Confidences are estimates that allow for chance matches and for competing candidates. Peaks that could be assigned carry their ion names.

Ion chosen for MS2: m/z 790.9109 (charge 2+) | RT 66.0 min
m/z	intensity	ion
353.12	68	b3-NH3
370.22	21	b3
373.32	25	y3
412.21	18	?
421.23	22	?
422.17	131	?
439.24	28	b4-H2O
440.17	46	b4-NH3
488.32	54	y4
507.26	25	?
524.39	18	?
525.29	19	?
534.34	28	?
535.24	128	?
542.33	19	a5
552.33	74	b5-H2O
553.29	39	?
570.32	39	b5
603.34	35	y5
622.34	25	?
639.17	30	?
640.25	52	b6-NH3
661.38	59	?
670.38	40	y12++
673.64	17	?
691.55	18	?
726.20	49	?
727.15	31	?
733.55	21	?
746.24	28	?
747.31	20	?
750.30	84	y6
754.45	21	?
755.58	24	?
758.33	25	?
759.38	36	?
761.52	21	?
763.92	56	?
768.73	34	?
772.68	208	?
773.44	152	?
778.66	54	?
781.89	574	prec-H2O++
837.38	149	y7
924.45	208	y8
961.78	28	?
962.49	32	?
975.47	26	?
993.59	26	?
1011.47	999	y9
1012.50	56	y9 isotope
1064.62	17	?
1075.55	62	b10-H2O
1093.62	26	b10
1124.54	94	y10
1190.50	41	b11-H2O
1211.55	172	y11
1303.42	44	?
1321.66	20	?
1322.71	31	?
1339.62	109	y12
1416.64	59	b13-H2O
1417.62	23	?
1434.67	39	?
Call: QLQSISSSFDDLIK (prob. 0.50); else QLQSLSSSFDDLIK (prob. 0.50)
Mass alone cannot separate the I and L versions.
Precursor neutral mass: 1579.807 Da

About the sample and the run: The peptides come from proteins digested with trypsin. Tandem mass spectra were obtained on LTQ Orbitrap Velos by means of CID fragmentation. Expect fragment mass errors of up to 0.5 m/z.